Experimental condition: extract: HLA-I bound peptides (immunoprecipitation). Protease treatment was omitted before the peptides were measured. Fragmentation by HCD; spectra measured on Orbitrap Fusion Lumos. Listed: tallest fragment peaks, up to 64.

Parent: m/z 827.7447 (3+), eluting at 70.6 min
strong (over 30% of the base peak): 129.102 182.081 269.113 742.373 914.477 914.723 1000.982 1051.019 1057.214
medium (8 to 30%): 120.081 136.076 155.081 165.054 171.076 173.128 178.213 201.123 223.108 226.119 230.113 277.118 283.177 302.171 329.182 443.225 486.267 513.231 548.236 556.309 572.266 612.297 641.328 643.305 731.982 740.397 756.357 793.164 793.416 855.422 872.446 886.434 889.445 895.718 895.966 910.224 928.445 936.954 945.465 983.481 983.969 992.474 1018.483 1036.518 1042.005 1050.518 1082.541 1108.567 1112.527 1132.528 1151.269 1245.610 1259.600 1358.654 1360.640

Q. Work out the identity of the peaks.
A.
y1 +Y	182.08
y2 +S	269.11
b4	443.23
b5 +E	572.27
b6 +A	643.31
b7 +V	742.37
b8 +F	889.45
b9 +E	1018.48
b10 +N	1132.53
b11 +L	1245.61
b12 +D	1360.64
b16(2+)	886.43
b17(2+) +T	936.95
b18(2+) +Q	1000.98
b19(2+) +V	1050.52
b17-17(2+)	928.45
b18-17(2+)	992.47
b19-17(2+)	1042.01
internal PG	155.08
internal IS-28	173.13
internal IS	201.12
internal TQ	230.11
internal FE	277.12
internal KPG	283.18
internal TQV	329.18
internal PGETQ	513.23
internal PGETQV	612.30
Imm-F	120.08
Imm-Y	136.08
b19(2+)+i	1051.02

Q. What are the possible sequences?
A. ADKQEAVFENLDKPGETQVISY (firm, 99%)

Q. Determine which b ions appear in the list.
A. b4, b5, b6, b7, b8, b9, b10, b11, b12, b16, b17, b18 and b19.

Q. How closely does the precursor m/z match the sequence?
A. Expected m/z 827.7430; deviation +2.1 ppm.

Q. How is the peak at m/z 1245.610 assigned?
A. Peak m/z 1245.610 -> b11: the first 11 residues (ADKQEAVFENL), charge 1+.